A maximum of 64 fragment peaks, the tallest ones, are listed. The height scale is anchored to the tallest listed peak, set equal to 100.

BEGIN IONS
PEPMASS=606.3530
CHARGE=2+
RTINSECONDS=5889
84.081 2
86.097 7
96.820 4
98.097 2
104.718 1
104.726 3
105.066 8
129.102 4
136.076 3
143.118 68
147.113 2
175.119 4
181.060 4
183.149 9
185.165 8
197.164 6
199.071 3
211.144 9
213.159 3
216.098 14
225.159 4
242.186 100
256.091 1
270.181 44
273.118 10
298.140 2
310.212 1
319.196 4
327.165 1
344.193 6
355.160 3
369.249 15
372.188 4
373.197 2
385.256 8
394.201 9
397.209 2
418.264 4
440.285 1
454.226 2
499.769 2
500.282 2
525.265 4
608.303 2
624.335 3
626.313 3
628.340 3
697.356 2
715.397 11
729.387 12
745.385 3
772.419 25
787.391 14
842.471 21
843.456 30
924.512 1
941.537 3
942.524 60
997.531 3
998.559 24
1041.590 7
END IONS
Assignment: [Carbamidomethyl]-LVVAGPAEVTAK [medium]
Peak labels: 84.081 [imm(K-NH3)], 86.097 [imm(L/I)], 129.102 [y(1)-H2O], 143.118 [a(1)], 147.113 [y(1)], 242.186 [a(2)], 270.181 [b(2)], 298.140 [int(PAE)], 319.196 [y(3)], 355.160 [int(GPAE)], 369.249 [b(3)], 397.209 [int(PAEV)], 418.264 [y(4)], 440.285 [b(4)], 715.397 [y(7)], 772.419 [y(8)], 843.456 [y(9)], 924.512 [y(10)-H2O], 942.524 [y(10)], 1041.590 [y(11)]

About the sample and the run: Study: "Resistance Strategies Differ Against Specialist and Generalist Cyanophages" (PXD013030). Experimental condition: organism: Synechococcus; treatment: uninfected. Proteolysis was carried out with trypsin. MS instrument: Q Exactive | fragmentation: HCD.